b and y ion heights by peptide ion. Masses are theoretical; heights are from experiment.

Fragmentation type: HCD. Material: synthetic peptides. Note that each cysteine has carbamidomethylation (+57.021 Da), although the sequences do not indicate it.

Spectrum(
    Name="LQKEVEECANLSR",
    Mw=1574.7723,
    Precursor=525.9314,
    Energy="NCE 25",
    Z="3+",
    peaks=[(175.119,5,"y(1)"),(242.150,29,"b(2)"),(245.143,4,"y(4)++"),(262.151,25,"y(2)"),(280.661,5,"y(5)++"),(299.682,2,"b(5)++"),(360.677,22,"y(6)++"),(364.203,10,"b(6)++"),(370.245,2,"b(3)"),(375.235,27,"y(3)"),(425.198,7,"y(7)++"),(428.724,17,"b(7)++"),(489.278,79,"y(4)"),(489.719,4,"y(8)++"),(499.287,7,"b(4)"),(508.740,18,"b(8)++"),(539.253,2,"y(9)++"),(544.258,6,"b(9)++"),(560.315,79,"y(5)"),(598.356,14,"b(5)"),(601.280,6,"b(10)++"),(657.822,4,"b(11)++"),(667.822,100,"y(11)++"),(720.346,48,"y(6)"),(727.398,16,"b(6)"),(731.851,37,"y(12)++"),(849.388,20,"y(7)"),(856.441,14,"b(7)"),(978.431,4,"y(8)"),(1016.472,3,"b(8)"),(1077.499,2,"y(9)"),(1087.509,2,"b(9)"),(1206.542,2,"y(10)")]
)

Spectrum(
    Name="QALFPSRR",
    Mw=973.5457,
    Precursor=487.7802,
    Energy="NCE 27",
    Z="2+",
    peaks=[(175.119,99,"y(1)"),(200.103,44,"b(2)"),(258.156,14,"y(4)++"),(313.187,56,"b(3)"),(331.690,22,"y(5)++"),(388.232,25,"y(6)++"),(400.724,10,"b(7)++"),(423.751,16,"y(7)++"),(460.255,12,"b(4)"),(515.305,100,"y(4)"),(662.373,42,"y(5)"),(775.457,32,"y(6)"),(800.441,23,"b(7)"),(846.494,7,"y(7)")]
)

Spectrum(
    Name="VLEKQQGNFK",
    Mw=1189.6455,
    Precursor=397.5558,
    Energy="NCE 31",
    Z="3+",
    peaks=[(147.113,51,"y(1)"),(213.160,21,"b(2)"),(294.181,48,"y(2)"),(408.224,14,"y(3)"),(425.233,100,"y(7)++"),(465.246,96,"y(4)"),(489.754,43,"y(8)++"),(546.296,53,"y(9)++"),(593.304,60,"y(5)"),(721.363,87,"y(6)"),(849.458,78,"y(7)"),(978.500,27,"y(8)")]
)

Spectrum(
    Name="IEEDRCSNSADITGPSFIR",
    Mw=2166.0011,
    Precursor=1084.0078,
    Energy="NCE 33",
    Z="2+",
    peaks=[(175.119,30,"y(1)"),(243.134,6,"b(2)"),(288.203,2,"y(2)"),(435.271,2,"y(3)"),(619.356,8,"y(5)"),(643.305,9,"b(5)"),(676.378,20,"y(6)"),(777.425,16,"y(7)"),(803.335,2,"b(6)"),(840.910,89,"y(15)++"),(890.509,100,"y(8)"),(898.423,42,"y(16)++"),(962.945,42,"y(17)++"),(1004.410,5,"b(8)"),(1005.536,11,"y(9)"),(1027.466,2,"y(18)++"),(1091.442,2,"b(9)"),(1162.479,4,"b(10)"),(1163.605,10,"y(11)"),(1277.506,72,"b(11)"),(1364.680,8,"y(13)"),(1390.590,8,"b(12)"),(1491.638,4,"b(13)"),(1524.711,7,"y(14)")]
)

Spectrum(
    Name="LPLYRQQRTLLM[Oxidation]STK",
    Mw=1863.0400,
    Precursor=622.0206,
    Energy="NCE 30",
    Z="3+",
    peaks=[(147.113,100,"y(1)"),(248.160,50,"y(2)"),(691.917,25,"b(11)++"),(765.435,50,"b(12)++"),(808.951,50,"b(13)++"),(809.444,25,"y(7)"),(827.459,75,"y(13)++"),(859.475,50,"b(14)++"),(875.985,25,"y(14)++")]
)

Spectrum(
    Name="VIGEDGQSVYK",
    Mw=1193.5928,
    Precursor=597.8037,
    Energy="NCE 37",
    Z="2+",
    peaks=[(147.113,21,"y(1)"),(213.160,50,"b(2)"),(270.181,13,"b(3)"),(310.176,61,"y(2)"),(409.245,23,"y(3)"),(496.277,46,"y(4)"),(624.335,4,"y(5)"),(681.357,39,"y(6)"),(796.384,26,"y(7)"),(925.426,8,"y(8)"),(982.448,100,"y(9)"),(1095.532,9,"y(10)")]
)

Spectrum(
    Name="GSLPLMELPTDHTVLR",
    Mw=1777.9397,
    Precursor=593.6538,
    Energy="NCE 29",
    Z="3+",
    peaks=[(145.061,1,"b(2)"),(175.119,6,"y(1)"),(258.145,4,"b(3)"),(313.193,5,"y(5)++"),(355.198,3,"b(4)"),(469.756,46,"y(8)++"),(488.319,10,"y(4)"),(526.298,28,"y(9)++"),(590.820,17,"y(10)++"),(625.378,15,"y(5)"),(656.340,85,"y(11)++"),(712.882,33,"y(12)++"),(740.405,4,"y(6)"),(761.408,67,"y(13)++"),(841.449,8,"b(8)"),(938.505,100,"y(8)"),(1051.589,15,"y(9)"),(1180.632,10,"y(10)"),(1311.673,9,"y(11)")]
)